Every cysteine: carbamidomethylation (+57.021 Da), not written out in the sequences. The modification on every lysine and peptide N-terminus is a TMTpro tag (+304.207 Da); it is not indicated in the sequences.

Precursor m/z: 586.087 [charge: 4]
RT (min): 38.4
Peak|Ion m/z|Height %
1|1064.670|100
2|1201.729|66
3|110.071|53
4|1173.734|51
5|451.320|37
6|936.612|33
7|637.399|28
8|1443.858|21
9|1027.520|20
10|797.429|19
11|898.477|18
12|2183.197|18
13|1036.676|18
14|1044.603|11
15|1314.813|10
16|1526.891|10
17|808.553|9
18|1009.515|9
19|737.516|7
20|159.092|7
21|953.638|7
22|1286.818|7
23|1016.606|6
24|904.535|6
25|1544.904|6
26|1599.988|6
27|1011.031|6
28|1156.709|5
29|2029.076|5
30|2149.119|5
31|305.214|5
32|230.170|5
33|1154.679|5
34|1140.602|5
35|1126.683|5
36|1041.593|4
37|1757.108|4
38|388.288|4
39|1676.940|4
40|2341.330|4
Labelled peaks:
451.32	y1
637.40	y2
797.43	y3
898.48	y4
1027.52	y5
1140.60	y6
737.52	b1
808.55	b2
936.61	b3
1064.67	b4
1201.73	b5
1314.81	b6
1443.86	b7
1544.90	b8
1009.52	y5-H2O
1526.89	b8-H2O
1036.68	a4
1173.73	a5
1286.82	a6
2341.33	prec
110.07	imm(H)
159.09	imm(W)
305.21	tag ion
Best hit: KAQQHIETCWK
Match probability: 99%
Chemical formula: C86[13C]21H172N22[15N]6O27S
Share of listed intensity explained: 83%
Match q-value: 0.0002
From protein: Formin-binding protein 1 (Fnbp1, Q8R511)
Protein positions: 122-132
Organism: Rattus norvegicus
Order taken from the database: none

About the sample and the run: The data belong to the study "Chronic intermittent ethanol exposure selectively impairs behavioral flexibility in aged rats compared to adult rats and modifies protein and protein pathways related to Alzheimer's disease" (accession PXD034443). Organism of origin: Rattus norvegicus. Conditions of this sample: material: hippocampus; time: aged (70 weeks old at start); tmt mix: ethanol gavage and water gavage rats; fraction: 12. Digestion protease: trypsin. Run on Q Exactive HF.